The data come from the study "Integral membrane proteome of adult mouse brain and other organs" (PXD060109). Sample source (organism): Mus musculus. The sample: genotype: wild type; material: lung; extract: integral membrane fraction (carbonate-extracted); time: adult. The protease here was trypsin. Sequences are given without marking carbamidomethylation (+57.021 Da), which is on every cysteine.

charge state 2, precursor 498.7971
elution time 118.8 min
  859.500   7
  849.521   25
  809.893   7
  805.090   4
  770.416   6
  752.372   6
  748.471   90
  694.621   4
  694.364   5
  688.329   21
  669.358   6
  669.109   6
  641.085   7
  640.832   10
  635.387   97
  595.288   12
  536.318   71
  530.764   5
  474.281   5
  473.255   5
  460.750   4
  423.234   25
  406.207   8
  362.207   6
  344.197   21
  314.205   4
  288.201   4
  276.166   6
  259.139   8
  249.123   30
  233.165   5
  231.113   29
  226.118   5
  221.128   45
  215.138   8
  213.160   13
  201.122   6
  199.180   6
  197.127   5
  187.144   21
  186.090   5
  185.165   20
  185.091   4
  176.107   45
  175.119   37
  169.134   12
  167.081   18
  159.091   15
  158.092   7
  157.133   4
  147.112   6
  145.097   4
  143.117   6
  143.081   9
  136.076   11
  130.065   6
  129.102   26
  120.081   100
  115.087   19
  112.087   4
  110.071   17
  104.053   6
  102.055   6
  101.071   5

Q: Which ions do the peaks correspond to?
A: {"175.12": "y1", "276.17": "y2", "423.23": "y3", "536.32": "y4", "635.39": "y5", "748.47": "y6", "849.52": "y7", "249.12": "b2", "362.21": "b3", "158.09": "y1-NH3", "259.14": "y2-NH3", "406.21": "y3-NH3", "231.11": "b2-H2O", "344.20": "b3-H2O", "221.13": "a2", "185.17": "internal IV-CO", "187.14": "internal TI-CO", "197.13": "internal TI-H2O", "213.16": "internal IV", "215.14": "internal TI", "314.21": "internal TIV", "112.09": "R-NH3 immonium", "120.08": "F immonium"}

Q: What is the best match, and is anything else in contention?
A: FTIVLFTR - near certain, 99%

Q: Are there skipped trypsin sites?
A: Zero missed sites.